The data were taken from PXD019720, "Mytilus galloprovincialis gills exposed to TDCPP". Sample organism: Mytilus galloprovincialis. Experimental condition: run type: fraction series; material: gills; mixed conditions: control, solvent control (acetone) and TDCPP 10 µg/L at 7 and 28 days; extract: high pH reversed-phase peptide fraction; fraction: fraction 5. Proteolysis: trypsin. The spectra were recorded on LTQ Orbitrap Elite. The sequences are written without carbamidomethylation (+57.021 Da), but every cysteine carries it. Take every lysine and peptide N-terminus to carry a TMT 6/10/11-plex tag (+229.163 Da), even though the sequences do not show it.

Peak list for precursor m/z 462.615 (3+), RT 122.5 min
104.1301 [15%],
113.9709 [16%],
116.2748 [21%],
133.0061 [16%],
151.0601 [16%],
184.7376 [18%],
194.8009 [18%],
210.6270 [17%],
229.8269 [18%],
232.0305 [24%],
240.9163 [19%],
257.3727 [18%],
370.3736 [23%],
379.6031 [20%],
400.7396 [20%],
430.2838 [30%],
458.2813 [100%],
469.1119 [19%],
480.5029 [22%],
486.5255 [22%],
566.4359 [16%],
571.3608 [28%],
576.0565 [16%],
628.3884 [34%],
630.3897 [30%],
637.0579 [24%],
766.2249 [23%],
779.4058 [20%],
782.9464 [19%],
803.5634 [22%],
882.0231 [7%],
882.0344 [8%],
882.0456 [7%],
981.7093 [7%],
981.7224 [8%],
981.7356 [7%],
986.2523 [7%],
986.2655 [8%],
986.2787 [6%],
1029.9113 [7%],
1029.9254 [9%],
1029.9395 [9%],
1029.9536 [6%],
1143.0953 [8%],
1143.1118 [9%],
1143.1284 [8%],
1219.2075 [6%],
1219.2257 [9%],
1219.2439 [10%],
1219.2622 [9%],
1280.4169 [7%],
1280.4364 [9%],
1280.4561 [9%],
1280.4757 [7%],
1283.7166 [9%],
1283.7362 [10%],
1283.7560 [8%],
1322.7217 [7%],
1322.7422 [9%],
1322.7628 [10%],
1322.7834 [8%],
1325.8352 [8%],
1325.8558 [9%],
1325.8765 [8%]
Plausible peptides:
- EVLGQSLAIAR (0.95)
Formula: C58[13C]4H109N16[15N]O18 | Theoretical neutral mass: 1384.8241 Da | Matched intensity: 23% | Order taken from the database: E1-V2, S6-L7, A8-R11
Peak annotations:
y4: 430.2838
y6: 630.3897
b2: 458.2813
b3: 571.3608
b4: 628.3884